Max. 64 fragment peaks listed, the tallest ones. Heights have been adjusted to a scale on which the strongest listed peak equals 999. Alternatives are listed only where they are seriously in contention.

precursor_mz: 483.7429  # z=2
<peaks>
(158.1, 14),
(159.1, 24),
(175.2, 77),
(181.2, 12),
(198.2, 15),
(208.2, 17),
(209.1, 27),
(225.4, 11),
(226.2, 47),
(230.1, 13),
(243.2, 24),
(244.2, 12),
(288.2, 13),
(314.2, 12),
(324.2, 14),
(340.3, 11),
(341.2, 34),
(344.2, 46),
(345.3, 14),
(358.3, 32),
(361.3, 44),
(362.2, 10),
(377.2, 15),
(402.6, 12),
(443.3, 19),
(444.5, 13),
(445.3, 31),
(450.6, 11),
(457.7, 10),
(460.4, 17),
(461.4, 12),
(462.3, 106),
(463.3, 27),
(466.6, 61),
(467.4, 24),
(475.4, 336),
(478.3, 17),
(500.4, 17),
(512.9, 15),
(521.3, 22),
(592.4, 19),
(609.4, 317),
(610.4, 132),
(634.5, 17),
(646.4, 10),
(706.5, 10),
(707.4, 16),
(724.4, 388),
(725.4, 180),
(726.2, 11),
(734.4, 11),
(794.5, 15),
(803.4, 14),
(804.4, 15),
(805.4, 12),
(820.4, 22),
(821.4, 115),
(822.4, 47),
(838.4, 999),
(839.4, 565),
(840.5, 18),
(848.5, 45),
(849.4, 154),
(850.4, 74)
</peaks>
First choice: KNDFTWR
Reliability: 0.99
Mods: none | Precursor mass error: -0.7 ppm | Intensity explained: 73% | Bond coverage: 6 of 6 | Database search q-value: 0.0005 | Residues whose order the peaks leave open: none
Assignments: 838.4 = y6, 839.4 = y6 13C, 724.4 = y5, 609.4 = y4, 725.4 = y5 13C, 610.4 = y4 13C, 821.4 = y6-NH3, 462.3 = y3, 175.2 = y1, 226.2 = b2-NH3, 822.4 = y6-NH3 13C, 344.2 = y2-NH3, 361.3 = y2, 341.2 = b3-NH3, 358.3 = b3, 445.3 = y3-NH3, 463.3 = y3 13C, 243.2 = b2, 159.1 = Imm-W, 820.4 = y6-H2O, 362.2 = y2 13C

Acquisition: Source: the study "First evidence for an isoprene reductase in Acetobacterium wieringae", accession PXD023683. The sample: organism: enrichment culture (Acetobacterium wieringae and Comamonas sp.); material: cells; medium: H2/bicarbonate minimal medium; treatment: isoprene; time: 10 days. The proteins were cleaved with trypsin. The peptide ions were fragmented by HCD; the mass spectrometer was Orbitrap Fusion Lumos. Fragment tolerance: 0.5 m/z.